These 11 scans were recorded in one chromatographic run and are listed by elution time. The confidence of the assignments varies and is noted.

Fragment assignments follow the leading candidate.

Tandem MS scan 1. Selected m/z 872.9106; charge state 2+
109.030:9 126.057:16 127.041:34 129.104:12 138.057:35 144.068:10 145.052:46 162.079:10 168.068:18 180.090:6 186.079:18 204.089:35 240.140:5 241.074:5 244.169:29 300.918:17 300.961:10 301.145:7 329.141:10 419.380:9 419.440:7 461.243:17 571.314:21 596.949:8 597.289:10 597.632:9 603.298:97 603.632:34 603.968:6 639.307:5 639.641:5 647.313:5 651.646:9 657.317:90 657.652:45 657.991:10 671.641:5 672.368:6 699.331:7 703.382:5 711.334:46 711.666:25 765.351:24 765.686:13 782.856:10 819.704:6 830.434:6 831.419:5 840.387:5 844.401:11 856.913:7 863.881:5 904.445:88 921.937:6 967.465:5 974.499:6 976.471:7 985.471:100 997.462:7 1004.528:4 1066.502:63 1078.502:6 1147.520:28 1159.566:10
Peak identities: nothing assigned
Assignment: unknown

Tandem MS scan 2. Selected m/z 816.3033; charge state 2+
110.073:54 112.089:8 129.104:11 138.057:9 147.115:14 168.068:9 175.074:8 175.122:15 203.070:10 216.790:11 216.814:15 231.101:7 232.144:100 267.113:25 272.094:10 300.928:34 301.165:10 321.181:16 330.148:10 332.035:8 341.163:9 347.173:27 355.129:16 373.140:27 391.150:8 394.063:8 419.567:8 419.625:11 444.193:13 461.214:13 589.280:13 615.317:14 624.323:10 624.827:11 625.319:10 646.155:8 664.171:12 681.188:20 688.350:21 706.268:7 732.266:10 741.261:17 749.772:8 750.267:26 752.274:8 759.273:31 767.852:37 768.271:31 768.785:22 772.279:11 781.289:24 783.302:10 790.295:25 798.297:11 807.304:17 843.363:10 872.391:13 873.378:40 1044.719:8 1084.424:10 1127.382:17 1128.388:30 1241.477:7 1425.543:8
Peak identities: nothing assigned
Assignment: no confident match

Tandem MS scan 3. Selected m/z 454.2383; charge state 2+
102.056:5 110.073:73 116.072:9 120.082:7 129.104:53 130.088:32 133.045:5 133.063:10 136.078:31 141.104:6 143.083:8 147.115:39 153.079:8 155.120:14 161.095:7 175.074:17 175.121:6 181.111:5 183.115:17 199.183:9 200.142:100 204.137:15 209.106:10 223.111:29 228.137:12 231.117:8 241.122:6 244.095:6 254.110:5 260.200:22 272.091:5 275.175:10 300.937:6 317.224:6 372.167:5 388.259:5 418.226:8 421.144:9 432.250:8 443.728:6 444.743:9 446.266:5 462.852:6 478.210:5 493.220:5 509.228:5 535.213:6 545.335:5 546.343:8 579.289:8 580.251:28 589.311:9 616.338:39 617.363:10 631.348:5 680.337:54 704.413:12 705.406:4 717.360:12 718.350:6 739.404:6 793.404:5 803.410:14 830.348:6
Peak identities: 147.115 y1 +K | 260.200 y2 +L | 432.250 y4 +GD | 579.289 y5 +M[Oxidation] | 680.337 y6 +T | 228.137 b2 +NI | 129.104 y1-H2O | 130.088 y1-NH3 | 616.338 y6-CH4SO | 200.142 a2 | 421.144 internal TM[Oxidation]GD
Assignment: NITM[Oxidation]GDLK
Confidence in the match: 95%
Also possible: nothing close

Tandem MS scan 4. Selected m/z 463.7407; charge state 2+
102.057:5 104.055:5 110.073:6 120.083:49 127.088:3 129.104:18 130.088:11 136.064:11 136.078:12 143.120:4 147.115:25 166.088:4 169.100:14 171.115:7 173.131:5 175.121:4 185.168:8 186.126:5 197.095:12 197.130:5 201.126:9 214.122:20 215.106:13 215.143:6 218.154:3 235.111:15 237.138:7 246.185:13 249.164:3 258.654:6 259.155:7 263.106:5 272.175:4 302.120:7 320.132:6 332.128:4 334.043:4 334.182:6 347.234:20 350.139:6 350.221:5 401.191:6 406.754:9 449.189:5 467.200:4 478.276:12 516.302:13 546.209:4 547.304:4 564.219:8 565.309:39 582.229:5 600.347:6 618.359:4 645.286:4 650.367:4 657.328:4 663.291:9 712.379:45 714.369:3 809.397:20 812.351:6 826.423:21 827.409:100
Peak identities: nothing assigned
Assignment: no peptide assigned

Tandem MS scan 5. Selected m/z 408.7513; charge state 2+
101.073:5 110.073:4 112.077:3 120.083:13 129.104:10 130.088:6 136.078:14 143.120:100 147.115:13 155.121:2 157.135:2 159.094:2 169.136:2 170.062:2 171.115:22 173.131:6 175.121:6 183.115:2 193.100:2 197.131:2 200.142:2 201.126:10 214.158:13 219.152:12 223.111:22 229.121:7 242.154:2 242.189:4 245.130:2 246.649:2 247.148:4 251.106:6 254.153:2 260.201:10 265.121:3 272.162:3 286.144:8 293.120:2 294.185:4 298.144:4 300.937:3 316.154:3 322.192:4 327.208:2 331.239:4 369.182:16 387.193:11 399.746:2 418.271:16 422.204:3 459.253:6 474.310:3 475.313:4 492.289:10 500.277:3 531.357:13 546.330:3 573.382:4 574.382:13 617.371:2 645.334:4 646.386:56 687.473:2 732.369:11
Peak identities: 147.115 y1 +K | 260.201 y2 +I | 331.239 y3 +A | 418.271 y4 +S | 531.357 y5 +I | 646.386 y6 +D | 171.115 b2 +GL | 286.144 b3 +D | 129.104 y1-H2O | 130.088 y1-NH3 | 242.189 y2-H2O | 201.126 y4-NH3++ | 143.120 a2 | 399.746 prec-H2O++ | 229.121 internal LD | 254.153 internal ISA-H2O | 272.162 internal ISA | 298.144 internal DIS-H2O | 316.154 internal DIS | 387.193 internal DISA
Assignment: GLDISAIK
Confidence in the match: 98%
Also possible: nothing close

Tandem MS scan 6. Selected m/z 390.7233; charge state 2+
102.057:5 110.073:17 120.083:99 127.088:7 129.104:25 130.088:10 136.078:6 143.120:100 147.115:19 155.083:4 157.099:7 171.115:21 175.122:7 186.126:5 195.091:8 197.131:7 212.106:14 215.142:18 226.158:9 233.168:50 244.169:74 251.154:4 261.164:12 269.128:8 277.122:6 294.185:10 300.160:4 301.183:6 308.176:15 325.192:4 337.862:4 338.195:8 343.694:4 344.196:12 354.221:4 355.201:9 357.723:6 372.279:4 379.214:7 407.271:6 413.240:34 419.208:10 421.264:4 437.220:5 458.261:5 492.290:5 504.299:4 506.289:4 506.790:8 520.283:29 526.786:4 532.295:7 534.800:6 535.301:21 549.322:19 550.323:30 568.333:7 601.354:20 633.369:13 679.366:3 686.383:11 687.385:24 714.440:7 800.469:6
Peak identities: nothing assigned
Assignment: no confident match

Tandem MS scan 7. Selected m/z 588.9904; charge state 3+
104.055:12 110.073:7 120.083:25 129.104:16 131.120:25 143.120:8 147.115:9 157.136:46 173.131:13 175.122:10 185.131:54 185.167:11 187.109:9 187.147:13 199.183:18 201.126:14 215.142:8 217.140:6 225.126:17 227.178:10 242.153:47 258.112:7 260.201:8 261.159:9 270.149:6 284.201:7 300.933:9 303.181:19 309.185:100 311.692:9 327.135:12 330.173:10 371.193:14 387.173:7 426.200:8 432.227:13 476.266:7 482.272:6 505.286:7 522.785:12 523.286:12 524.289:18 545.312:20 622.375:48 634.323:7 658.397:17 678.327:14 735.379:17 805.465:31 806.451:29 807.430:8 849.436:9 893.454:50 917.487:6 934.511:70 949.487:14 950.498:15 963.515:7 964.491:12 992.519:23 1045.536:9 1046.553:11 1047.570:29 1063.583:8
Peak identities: 147.115 y1 +K | 622.375 y6 | 311.692 y6++ | 1047.570 y10 | 524.289 y10++ | 201.126 b2 +IS | 129.104 y1-H2O | 303.181 y6-NH3++ | 173.131 a2 | 104.055 imm. M | 110.073 imm. H
Assignment: ISMSVTVPDNVPGALHK
Confidence in the match: 65%
Also possible: nothing close
Likely interfering peptide: IQEFLLEQR, 2+, precursor 588.33. Ions: 175.122 y1 | 242.153 b2 | 432.227 y3 | 545.312 y4 | 658.397 y5 | 805.465 y6 | 934.511 y7

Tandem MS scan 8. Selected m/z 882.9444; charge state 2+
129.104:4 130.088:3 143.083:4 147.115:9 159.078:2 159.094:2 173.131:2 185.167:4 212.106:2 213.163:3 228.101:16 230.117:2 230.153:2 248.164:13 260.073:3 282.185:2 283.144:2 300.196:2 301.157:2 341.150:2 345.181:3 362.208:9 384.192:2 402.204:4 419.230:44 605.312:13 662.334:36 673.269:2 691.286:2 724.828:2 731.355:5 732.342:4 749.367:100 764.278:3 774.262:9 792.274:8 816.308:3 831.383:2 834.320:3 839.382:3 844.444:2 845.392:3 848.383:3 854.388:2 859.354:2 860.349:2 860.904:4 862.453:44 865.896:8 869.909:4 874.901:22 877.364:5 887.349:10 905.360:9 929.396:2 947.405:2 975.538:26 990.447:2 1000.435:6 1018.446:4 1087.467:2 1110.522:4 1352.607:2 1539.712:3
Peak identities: nothing assigned
Assignment: unknown

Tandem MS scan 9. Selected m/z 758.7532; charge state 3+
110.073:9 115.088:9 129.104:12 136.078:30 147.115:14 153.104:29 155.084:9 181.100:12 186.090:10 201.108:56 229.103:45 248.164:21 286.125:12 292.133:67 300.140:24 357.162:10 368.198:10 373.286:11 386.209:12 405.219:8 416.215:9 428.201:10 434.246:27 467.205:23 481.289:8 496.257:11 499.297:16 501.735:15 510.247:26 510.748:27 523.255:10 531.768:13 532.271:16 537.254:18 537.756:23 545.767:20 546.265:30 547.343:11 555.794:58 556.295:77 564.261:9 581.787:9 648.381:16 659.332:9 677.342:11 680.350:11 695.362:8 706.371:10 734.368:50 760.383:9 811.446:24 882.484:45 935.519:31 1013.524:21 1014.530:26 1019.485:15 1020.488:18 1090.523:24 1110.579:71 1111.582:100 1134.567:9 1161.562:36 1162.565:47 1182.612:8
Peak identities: nothing assigned
Assignment: unassigned

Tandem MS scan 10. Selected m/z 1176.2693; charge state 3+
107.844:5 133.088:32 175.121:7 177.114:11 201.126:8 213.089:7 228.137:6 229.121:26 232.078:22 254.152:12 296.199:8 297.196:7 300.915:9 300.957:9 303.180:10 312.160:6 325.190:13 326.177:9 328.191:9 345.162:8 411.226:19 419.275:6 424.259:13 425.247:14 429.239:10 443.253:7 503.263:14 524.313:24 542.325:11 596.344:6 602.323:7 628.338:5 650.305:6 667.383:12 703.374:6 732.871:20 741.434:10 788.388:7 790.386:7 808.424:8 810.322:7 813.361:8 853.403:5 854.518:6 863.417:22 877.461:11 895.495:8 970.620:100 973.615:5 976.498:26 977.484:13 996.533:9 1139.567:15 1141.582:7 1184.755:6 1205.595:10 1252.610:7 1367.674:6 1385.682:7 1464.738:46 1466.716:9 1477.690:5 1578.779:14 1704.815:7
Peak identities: nothing assigned
Assignment: unknown

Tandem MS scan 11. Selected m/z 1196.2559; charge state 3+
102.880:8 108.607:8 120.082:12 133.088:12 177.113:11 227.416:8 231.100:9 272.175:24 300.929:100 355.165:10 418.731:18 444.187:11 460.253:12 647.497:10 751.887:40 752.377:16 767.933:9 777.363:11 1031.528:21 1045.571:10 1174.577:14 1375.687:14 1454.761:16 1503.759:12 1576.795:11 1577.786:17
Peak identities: nothing assigned
Assignment: unassigned

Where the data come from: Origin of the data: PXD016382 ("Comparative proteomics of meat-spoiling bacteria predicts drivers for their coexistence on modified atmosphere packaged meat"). Five meat-spoiling bacteria (Brochothrix thermosphacta and four lactic acid bacteria of the genera Carnobacterium and Leuconostoc) were grown in a meat simulation medium under constant aeration with air, 100% N2, 30% CO2/70% O2 or 30% CO2/70% N2. The study asks how oxygen and carbon dioxide reshape each species' proteome, using label-free quantitative proteomics of exponential-phase cells from triplicate cultures. Recorded for this sample: material: bacterial cells; medium: meat simulation medium; time: exponential growth phase. Proteins were digested with trypsin. These are HCD spectra acquired on Q Exactive HF-X.